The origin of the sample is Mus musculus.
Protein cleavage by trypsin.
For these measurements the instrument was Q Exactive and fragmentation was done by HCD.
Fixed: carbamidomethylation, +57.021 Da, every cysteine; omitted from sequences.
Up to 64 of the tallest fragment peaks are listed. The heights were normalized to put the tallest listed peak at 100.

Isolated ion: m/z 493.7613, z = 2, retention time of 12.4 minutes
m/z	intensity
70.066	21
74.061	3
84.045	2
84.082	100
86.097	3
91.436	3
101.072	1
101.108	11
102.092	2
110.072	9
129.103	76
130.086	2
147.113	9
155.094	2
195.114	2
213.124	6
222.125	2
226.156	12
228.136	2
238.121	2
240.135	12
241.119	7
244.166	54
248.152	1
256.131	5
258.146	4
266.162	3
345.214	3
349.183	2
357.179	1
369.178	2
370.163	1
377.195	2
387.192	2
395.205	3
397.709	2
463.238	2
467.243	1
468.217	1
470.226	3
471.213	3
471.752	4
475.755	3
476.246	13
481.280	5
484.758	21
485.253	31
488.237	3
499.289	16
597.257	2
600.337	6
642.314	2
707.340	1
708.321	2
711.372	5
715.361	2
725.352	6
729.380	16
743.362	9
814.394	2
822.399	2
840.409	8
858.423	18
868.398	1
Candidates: {"KEETPGTPK": "99%"}
Formula: C42H71N11O16 | Calculated mass: 985.5080 Da | Mass error: +0.0 ppm | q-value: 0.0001 | Protein: Translocation protein SEC62 (Sec62, Q8BU14)
Fragment annotation:
  70.066 immonium P
  74.061 immonium T
  84.045 immonium E-H2O
  84.082 immonium K-NH3
  101.108 a1
  129.103 y1-H2O
  130.086 y1-NH3
  147.113 y1
  226.156 y2-H2O
  238.121 int. TPG-H2O
  240.135 b2-H2O
  241.119 b2-NH3
  244.166 y2
  256.131 int. TPG
  258.146 b2
  345.214 y3
  357.179 int. TPGT
  369.178 b3-H2O
  370.163 b3-NH3
  387.192 b3
  470.226 b4-H2O
  471.213 b4-NH3
  481.280 y5-H2O
  484.758 p-H2O 2+
  485.253 p-NH3 2+
  488.237 b4
  499.289 y5
  600.337 y6
  642.314 b6
  711.372 y7-H2O
  715.361 a7
  725.352 b7-H2O
  729.380 y7
  743.362 b7
  822.399 b8-H2O
  840.409 b8
  858.423 y8